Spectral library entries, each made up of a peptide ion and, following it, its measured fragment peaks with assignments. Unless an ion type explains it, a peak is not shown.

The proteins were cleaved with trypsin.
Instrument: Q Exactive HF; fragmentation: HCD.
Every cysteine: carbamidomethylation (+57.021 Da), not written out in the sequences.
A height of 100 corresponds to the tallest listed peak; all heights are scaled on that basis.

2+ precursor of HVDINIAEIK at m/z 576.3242
peak(129.102, 61)(y(1)-H2O) peak(130.086, 38)(y(1)-NH3) peak(147.113, 67)(y(1)) peak(201.088, 9)(internal AE) peak(209.140, 100)(a(2))
peak(228.135, 9)(internal IN) peak(237.135, 52)(b(2)) peak(260.197, 33)(y(2)) peak(343.162, 14)(internal DIN) peak(352.161, 12)(b(3))
peak(371.230, 11)(y(3)-H2O) peak(389.240, 8)(y(3)) peak(456.246, 9)(internal DINI) peak(460.278, 14)(y(4)) peak(465.246, 9)(b(4))
peak(579.289, 33)(b(5)) peak(692.374, 24)(b(6)) peak(763.412, 17)(b(7)) peak(892.453, 27)(b(8)) peak(915.515, 30)(y(8))
peak(1014.583, 15)(y(9))
Probability correct: 99%

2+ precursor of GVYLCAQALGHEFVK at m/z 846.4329
peak(120.081, 6)(imm(F)) peak(129.102, 21)(a(2)) peak(130.086, 7)(y(1)-NH3) peak(133.043, 7)(imm(C(cam))) peak(136.076, 100)(imm(Y))
peak(147.113, 13)(y(1)) peak(157.097, 6)(b(2)) peak(232.075, 3)(internal CA) peak(246.181, 5)(y(2)) peak(249.160, 10)(internal YL-CO)
peak(274.122, 4)(internal LC) peak(277.154, 5)(internal YL) peak(320.161, 34)(b(3)) peak(393.251, 5)(y(3)) peak(433.246, 4)(b(4))
peak(437.185, 4)(internal YLC) peak(522.294, 5)(y(4)) peak(659.352, 5)(y(5)) peak(716.373, 13)(y(6)) peak(829.457, 10)(y(7))
peak(900.495, 10)(y(8)) peak(901.498, 10)(y(8) 13C) peak(1011.532, 6)(y(9)-NH3) peak(1012.532, 6)(y(9)-NH3 13C) peak(1028.553, 4)(y(9))
peak(1099.589, 10)(y(10)) peak(1259.621, 9)(y(11))
Probability correct: 99%

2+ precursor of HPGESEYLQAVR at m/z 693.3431
peak(127.087, 4)(internal PG-CO) peak(136.076, 10)(imm(Y)) peak(143.118, 4)(internal AV-CO) peak(155.081, 15)(internal PG) peak(158.093, 3)(y(1)-NH3)
peak(171.113, 5)(internal AV) peak(175.119, 29)(y(1)) peak(235.119, 100)(b(2)) peak(257.161, 3)(y(2)-NH3) peak(274.130, 25)(b(3)-H2O)
peak(274.189, 3)(y(2)) peak(284.124, 12)(internal PGE) peak(345.226, 5)(y(3)) peak(473.284, 4)(y(4)) peak(500.200, 3)(internal PGESE)
peak(586.367, 6)(y(5)) peak(684.340, 5)(parent-H2O 2+) peak(749.429, 12)(y(6)) peak(782.319, 3)(b(7)-H2O) peak(878.477, 6)(y(7))
peak(965.506, 16)(y(8)) peak(1094.542, 16)(y(9)) peak(1151.568, 48)(y(10)) peak(1248.621, 34)(y(11))
Probability correct: 99%

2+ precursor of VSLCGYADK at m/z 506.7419
peak(129.102, 66)(y(1)-H2O) peak(130.086, 30)(y(1)-NH3) peak(133.043, 27)(imm(C(cam))) peak(136.076, 51)(imm(Y)) peak(147.113, 49)(y(1))
peak(159.113, 61)(a(2)) peak(169.097, 10)(b(2)-H2O) peak(173.128, 46)(internal SL-CO) peak(187.108, 43)(b(2)) peak(201.124, 12)(internal SL)
peak(218.060, 13)(internal CG) peak(262.140, 27)(y(2)) peak(274.122, 11)(internal LC) peak(282.181, 11)(b(3)-H2O) peak(333.178, 35)(y(3))
peak(381.123, 29)(internal CGY) peak(452.160, 9)(internal CGYA) peak(496.239, 14)(y(4)) peak(553.261, 61)(y(5)) peak(696.264, 9)(y(6)-NH3)
peak(713.292, 100)(y(6)) peak(826.378, 51)(y(7)) peak(913.411, 84)(y(8))
Probability correct: 99%